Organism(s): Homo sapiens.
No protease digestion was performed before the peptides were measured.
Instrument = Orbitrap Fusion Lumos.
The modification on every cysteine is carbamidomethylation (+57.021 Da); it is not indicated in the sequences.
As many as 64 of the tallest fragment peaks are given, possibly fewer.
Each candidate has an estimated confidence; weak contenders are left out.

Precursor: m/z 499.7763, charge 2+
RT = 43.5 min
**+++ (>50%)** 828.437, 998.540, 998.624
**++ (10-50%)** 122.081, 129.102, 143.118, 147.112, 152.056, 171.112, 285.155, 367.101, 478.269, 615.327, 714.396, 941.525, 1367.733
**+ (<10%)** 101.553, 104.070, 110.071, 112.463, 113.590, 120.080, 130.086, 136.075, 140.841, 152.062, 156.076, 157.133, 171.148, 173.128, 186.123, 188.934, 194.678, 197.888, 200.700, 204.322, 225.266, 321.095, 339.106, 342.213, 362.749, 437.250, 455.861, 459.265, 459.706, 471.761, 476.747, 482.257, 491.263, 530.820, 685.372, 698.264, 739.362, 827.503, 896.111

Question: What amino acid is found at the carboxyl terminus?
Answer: K, lysine.

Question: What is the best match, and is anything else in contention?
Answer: GLNVHSMLK [probable]

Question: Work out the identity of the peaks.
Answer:
Imm-H: 110.071
y1-H2O: 129.102
y1-NH3: 130.086
a2: 143.118
y1: 147.112
b2: 171.112
b3: 285.155
y4: 478.269
prec-NH3²⁺: 491.263
y5: 615.327
y6: 714.396
y7: 828.437
y8: 941.525
prec: 998.540

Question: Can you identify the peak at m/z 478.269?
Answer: Ion y4 is the peak at m/z 478.269: the last 4 residues (SMLK), charge 1+.

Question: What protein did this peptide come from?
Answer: Large ribosomal subunit protein uL4m (MRPL4, Q9BYD3), residues 247 to 255.

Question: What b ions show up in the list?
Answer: b2 and b3.